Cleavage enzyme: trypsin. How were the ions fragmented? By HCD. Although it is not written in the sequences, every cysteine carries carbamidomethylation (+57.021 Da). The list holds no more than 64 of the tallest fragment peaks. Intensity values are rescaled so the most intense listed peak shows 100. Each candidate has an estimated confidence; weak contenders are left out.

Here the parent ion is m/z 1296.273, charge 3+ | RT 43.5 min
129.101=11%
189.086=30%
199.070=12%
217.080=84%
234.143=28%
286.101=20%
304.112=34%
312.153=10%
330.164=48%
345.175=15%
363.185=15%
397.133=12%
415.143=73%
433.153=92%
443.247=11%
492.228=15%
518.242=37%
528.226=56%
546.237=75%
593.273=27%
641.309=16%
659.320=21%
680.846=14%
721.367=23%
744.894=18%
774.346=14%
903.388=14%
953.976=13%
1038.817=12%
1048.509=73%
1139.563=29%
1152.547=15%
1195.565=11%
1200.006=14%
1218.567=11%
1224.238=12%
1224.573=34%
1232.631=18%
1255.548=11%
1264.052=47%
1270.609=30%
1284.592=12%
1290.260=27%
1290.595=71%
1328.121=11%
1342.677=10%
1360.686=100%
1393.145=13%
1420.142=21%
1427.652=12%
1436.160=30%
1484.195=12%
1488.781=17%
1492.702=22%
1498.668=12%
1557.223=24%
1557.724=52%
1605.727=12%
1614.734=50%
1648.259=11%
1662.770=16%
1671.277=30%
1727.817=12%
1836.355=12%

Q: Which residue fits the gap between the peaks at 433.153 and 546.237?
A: It works out to 113.084, which fits leucine or isoleucine (L/I) (residue mass 113.084).

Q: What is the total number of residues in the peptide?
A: Peptide length = 33 residues.

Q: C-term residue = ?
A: K, lysine.

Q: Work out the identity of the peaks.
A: 234.143 y2 +SK | 363.185 y3 +E | 492.228 y4 +E | 593.273 y5 +T | 721.367 y6 +K | 1048.509 y9 +PTE | 1360.686 y12 +PSK | 680.846 y12 2+ | 1488.781 y13 +K | 744.894 y13 2+ | 1139.563 y19 2+ | 1270.609 y21 2+ +FD | 1328.121 y22 2+ +D | 1436.160 y24 2+ +SE | 1492.702 y25 2+ +L | 1557.223 y26 2+ +E | 1614.734 y27 2+ +D | 1671.277 y28 2+ +I | 1727.817 y29 2+ +L | 1224.238 y31 3+ +SE | 217.080 b2 +SE | 304.112 b3 +S | 433.153 b4 +E | 546.237 b5 +L | 659.320 b6 +I | 774.346 b7 +D | 903.388 b8 +E | 1200.006 b20 2+ | 1264.052 b21 2+ +K | 1420.142 b24 2+ +PSK | 129.101 y1-H2O | 345.175 y3-H2O | 1342.677 y12-H2O | 1427.652 y24-NH3 2+ | 1484.195 y25-NH3 2+ | 1605.727 y27-H2O 2+ | 1662.770 y28-NH3 2+ | 199.070 b2-H2O | 286.101 b3-H2O | 415.143 b4-H2O | 528.226 b5-H2O | 641.309 b6-H2O | 1255.548 b21-NH3 2+ | 189.086 a2 | 518.242 a5 | 1290.260 prec-H2O 3+ | 1290.595 prec-NH3 3+ | 312.153 internal-SEL-H2O | 330.164 internal-SEL | 443.247 internal-SELI | 1224.573 y31 3+ 13C | 1557.724 y26 2+ 13C

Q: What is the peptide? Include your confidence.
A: {"SESELIDELSEDFDRSECKEKPSKPTEKTEESK": 0.99}